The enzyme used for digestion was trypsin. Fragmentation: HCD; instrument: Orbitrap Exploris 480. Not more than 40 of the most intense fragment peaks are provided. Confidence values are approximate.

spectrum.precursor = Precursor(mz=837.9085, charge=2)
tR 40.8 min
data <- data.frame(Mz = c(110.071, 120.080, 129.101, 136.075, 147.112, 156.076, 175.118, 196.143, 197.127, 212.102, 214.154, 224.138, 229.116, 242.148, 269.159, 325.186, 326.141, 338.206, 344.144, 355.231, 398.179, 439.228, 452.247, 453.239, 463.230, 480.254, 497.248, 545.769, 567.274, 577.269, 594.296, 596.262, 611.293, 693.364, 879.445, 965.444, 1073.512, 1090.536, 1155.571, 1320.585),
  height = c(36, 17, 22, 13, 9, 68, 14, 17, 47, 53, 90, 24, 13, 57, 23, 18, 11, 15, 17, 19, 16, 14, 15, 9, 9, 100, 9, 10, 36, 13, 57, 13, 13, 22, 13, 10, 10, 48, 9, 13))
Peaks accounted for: [(156.076, "y1 +H"), (269.159, "y2 +L"), (480.254, "y4 +PN"), (594.296, "y5 +N"), (693.364, "y6 +V"), (879.445, "y7 +W"), (497.248, "y8++ +N"), (1090.536, "y9 +P"), (545.769, "y9++"), (1320.585, "y11 +DD"), (242.148, "b2 +QL"), (355.231, "b3 +I"), (463.230, "y4-NH3"), (577.269, "y5-NH3"), (1073.512, "y9-NH3"), (224.138, "b2-H2O"), (338.206, "b3-NH3"), (452.247, "b4-H2O"), (567.274, "b5-H2O"), (214.154, "a2"), (212.102, "internal PN"), (229.116, "internal ID"), (325.186, "internal PNL"), (344.144, "internal IDD"), (398.179, "internal PNW"), (439.228, "internal NPNL"), (611.293, "internal PNWVN"), (110.071, "imm. H")]
Call: QLIDDPNWVNPNLH
Reliability: 99%
Modifications: none
Molecular formula: C75H111N21O23
Precursor mass error: -8.2 ppm
Order not fixed by the main ion series: Q1-L2, P11-N12